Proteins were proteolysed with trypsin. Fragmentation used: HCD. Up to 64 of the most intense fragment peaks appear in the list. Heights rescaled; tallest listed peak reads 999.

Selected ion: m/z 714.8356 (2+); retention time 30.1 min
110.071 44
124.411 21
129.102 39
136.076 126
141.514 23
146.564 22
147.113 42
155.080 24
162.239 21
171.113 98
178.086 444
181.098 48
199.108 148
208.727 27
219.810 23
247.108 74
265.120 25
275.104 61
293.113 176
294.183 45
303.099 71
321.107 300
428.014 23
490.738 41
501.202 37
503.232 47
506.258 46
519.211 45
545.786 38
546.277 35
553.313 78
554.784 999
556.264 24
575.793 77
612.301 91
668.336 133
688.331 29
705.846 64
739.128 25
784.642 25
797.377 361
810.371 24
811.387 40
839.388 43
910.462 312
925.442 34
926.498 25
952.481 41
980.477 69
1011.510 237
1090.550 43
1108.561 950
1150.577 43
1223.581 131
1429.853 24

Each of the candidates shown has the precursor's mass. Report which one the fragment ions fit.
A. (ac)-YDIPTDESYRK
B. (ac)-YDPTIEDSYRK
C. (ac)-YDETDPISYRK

(B)
Matched b and y ions per candidate: 8 for A, 13 for B and 7 for C.

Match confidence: 0.99
Fragment annotation:
147.11: y1 +K
553.31: y4 +SYR
668.34: y5 +D
797.38: y6 +E
910.46: y7 +I
1011.51: y8 +T
506.26: y8++
1108.56: y9 +P
554.78: y9++
1223.58: y10 +D
612.30: y10++
321.11: b2 +(ac)-YD
519.21: b4 +PT
129.10: y1-H2O
1090.55: y9-H2O
545.79: y9-H2O++
546.28: y9-NH3++
303.10: b2-H2O
501.20: b4-H2O
178.09: a1
293.11: a2
171.11: PT-CO internal
181.10: PT-H2O internal
199.11: PT internal
556.26: PTIED internal
136.08: immonium Y